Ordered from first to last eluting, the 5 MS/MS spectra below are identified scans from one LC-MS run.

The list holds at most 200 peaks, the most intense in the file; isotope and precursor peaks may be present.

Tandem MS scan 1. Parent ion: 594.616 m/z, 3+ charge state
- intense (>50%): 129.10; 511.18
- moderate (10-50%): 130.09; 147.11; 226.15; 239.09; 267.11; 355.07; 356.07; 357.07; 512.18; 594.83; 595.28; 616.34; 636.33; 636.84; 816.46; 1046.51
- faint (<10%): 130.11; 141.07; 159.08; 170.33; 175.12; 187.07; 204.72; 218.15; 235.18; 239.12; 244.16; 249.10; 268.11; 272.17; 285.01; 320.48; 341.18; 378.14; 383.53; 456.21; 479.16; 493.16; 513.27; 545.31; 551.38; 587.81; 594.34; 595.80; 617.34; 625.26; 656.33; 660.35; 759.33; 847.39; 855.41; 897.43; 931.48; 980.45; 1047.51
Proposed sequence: HEEDPKDDSIAQQAAK (firm)
Ions assigned:
m/z 129.10: y1-H2O
m/z 130.09: y1-NH3
m/z 130.11: y1-H2O 13C
m/z 147.11: y1
m/z 218.15: y2
m/z 226.15: internal PK
m/z 239.12: a2
m/z 249.10: b2-H2O
m/z 267.11: b2
m/z 268.11: b2 13C
m/z 341.18: internal DPK
m/z 378.14: b3-H2O
m/z 456.21: internal DPKD
m/z 511.18: b4
m/z 512.18: b4 13C
m/z 545.31: y5
m/z 587.81: y11++
m/z 616.34: y6
m/z 617.34: y6 13C
m/z 636.33: y12++
m/z 636.84: y12++ 13C
m/z 656.33: internal PKDDSI
m/z 816.46: y8
m/z 931.48: y9
m/z 1046.51: y10
m/z 1047.51: y10 13C

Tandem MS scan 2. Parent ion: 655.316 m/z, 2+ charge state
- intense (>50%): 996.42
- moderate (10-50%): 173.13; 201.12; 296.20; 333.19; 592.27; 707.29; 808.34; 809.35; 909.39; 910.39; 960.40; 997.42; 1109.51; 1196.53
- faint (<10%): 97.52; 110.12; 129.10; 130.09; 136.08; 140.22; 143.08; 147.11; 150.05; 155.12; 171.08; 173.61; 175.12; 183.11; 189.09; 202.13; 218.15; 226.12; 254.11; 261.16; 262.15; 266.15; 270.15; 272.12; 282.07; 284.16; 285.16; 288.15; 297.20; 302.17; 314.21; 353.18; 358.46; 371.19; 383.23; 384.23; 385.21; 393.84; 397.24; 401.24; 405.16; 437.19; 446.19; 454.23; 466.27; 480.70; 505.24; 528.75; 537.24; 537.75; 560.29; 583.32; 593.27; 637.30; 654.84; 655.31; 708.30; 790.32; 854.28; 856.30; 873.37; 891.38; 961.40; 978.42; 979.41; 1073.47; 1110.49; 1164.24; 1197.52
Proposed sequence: LSISTTDSGDASR (firm)
Ions assigned:
m/z 171.08: internal ST-H2O
m/z 173.13: a2
m/z 175.12: y1
m/z 183.11: b2-H2O
m/z 189.09: internal ST
m/z 201.12: b2
m/z 202.13: b2 13C
m/z 262.15: y2
m/z 270.15: internal SIS-H2O
m/z 284.16: internal IST-H2O
m/z 285.16: internal IST-H2O 13C
m/z 288.15: internal SIS
m/z 296.20: b3-H2O
m/z 297.20: b3-H2O 13C
m/z 302.17: internal IST
m/z 314.21: b3
m/z 333.19: y3
m/z 383.23: b4-H2O
m/z 384.23: b4-H2O 13C
m/z 401.24: b4
m/z 405.16: internal STTD
m/z 446.19: y9-H2O++
m/z 505.24: y5
m/z 592.27: y6
m/z 593.27: y6 13C
m/z 655.31: precursor++
m/z 707.29: y7
m/z 708.30: y7 13C
m/z 808.34: y8
m/z 809.35: y8 13C
m/z 891.38: y9-H2O
m/z 909.39: y9
m/z 910.39: y9 13C
m/z 978.42: y10-H2O
m/z 996.42: y10
m/z 997.42: y10 13C
m/z 1109.51: y11
m/z 1196.53: y12

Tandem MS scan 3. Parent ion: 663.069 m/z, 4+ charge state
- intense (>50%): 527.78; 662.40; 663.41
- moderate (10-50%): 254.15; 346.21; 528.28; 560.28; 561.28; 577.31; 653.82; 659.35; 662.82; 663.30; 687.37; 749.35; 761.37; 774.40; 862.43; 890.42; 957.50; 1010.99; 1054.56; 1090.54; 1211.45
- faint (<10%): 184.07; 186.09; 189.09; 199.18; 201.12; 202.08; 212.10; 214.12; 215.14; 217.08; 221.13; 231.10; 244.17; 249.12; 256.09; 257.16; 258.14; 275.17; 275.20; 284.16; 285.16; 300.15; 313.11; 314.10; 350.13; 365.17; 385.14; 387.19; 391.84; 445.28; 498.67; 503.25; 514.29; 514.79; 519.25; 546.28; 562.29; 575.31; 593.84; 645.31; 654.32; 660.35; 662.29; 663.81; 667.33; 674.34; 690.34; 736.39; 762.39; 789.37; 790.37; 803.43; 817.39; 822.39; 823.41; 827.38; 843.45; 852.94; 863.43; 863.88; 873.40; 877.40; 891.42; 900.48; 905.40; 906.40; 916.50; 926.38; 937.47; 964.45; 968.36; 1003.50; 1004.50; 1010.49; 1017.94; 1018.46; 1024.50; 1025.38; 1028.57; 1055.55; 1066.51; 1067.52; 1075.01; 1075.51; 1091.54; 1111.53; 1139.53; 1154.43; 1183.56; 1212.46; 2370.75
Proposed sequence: VANSEESNLKDEDKSIESNDVAQK (firm)
Ions assigned:
m/z 257.16: a3
m/z 258.14: y2-NH3
m/z 275.17: y2
m/z 285.16: b3
m/z 346.21: y3
m/z 445.28: y4
m/z 667.33: y12++
m/z 674.34: y6
m/z 761.37: y7
m/z 789.37: y14++
m/z 873.40: y8-NH3
m/z 890.42: y8
m/z 891.42: y8 13C
m/z 1003.50: y9
m/z 1004.50: y9 13C
m/z 1010.49: y18++
m/z 1010.99: y18++ 13C
m/z 1066.51: y19-NH3++
m/z 1075.01: y19++
m/z 1075.51: y19++ 13C
m/z 1090.54: y10
m/z 1091.54: y10 13C
m/z 1139.53: y20++

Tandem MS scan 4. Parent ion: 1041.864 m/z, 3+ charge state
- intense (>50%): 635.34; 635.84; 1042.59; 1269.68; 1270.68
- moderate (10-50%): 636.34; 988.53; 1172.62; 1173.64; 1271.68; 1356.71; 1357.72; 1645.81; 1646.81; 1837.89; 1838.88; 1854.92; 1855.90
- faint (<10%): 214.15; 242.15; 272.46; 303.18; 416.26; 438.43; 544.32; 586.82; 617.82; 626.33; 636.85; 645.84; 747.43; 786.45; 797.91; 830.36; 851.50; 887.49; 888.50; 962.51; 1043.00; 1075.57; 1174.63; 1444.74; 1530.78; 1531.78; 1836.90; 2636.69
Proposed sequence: QLKPTPVSPDGSTAVDSSSPPSTTELQIQR (good)
Ions assigned:
m/z 214.15: a2
m/z 242.15: b2
m/z 303.18: y2
m/z 416.26: y3
m/z 544.32: y4
m/z 586.82: y10++
m/z 626.33: y11-H2O++
m/z 635.34: y11++
m/z 635.84: y11++ 13C
m/z 636.34: y11++ 13C2
m/z 636.85: y11++ 13C3
m/z 645.84: b13-H2O++
m/z 747.43: b7-NH3
m/z 786.45: y6
m/z 851.50: b8
m/z 887.49: y7
m/z 888.50: y7 13C
m/z 988.53: y8
m/z 1075.57: y9
m/z 1172.62: y10
m/z 1269.68: y11
m/z 1270.68: y11 13C
m/z 1271.68: y11 13C2
m/z 1356.71: y12
m/z 1357.72: y12 13C
m/z 1530.78: y14
m/z 1531.78: y14 13C
m/z 1645.81: y15
m/z 1646.81: y15 13C
m/z 1836.90: b19-H2O
m/z 1837.89: b19-NH3
m/z 1838.88: b19-NH3 13C
m/z 1854.92: b19

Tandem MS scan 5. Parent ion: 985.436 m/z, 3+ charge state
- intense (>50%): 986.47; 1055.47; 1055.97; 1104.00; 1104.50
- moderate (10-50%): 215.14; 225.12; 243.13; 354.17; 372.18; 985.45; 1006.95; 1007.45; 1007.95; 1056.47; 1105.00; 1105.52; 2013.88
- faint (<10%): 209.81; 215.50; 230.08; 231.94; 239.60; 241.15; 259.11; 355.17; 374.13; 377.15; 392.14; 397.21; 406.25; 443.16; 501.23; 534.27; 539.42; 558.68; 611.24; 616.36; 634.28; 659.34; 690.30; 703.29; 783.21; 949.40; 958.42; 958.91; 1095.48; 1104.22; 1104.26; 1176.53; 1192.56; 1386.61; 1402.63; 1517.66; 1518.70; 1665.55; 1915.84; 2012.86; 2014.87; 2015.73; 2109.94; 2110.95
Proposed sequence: EIEFDNPPPPWDDQNQNQQQHSYK (good)
Ions assigned:
m/z 215.14: a2
m/z 225.12: b2-H2O
m/z 230.08: internal DN
m/z 243.13: b2
m/z 354.17: b3-H2O
m/z 355.17: b3-H2O 13C
m/z 372.18: b3
m/z 374.13: internal EFD-H2O
m/z 377.15: internal FDN
m/z 392.14: internal EFD
m/z 397.21: y3
m/z 501.23: b4-H2O
m/z 534.27: y4
m/z 611.24: internal PPWDD
m/z 634.28: b5
m/z 949.40: y15-H2O++
m/z 958.42: y15++
m/z 958.91: y15++ 13C
m/z 1006.95: y16++
m/z 1007.45: y16++ 13C
m/z 1007.95: y16++ 13C2
m/z 1055.47: y17++
m/z 1055.97: y17++ 13C
m/z 1056.47: y17++ 13C2
m/z 1095.48: y18-NH3++
m/z 1104.00: y18++
m/z 1104.50: y18++ 13C
m/z 1105.00: y18++ 13C2
m/z 1402.63: y11
m/z 1517.66: y12
m/z 1915.84: y15
m/z 2012.86: y16
m/z 2109.94: y17
m/z 2110.95: y17 13C

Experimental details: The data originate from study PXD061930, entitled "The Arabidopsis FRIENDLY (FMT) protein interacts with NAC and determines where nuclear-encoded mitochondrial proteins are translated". The sample analysed here came from Arabidopsis thaliana. Conditions of this sample: material: seedlings; time: 8 days growth, 6 h biotin labelling; medium: liquid medium; extract: streptavidin-purified biotinylated proteins, on-bead trypsin digest. Proteolysis was carried out with trypsin. For these measurements the instrument was Q Exactive Plus.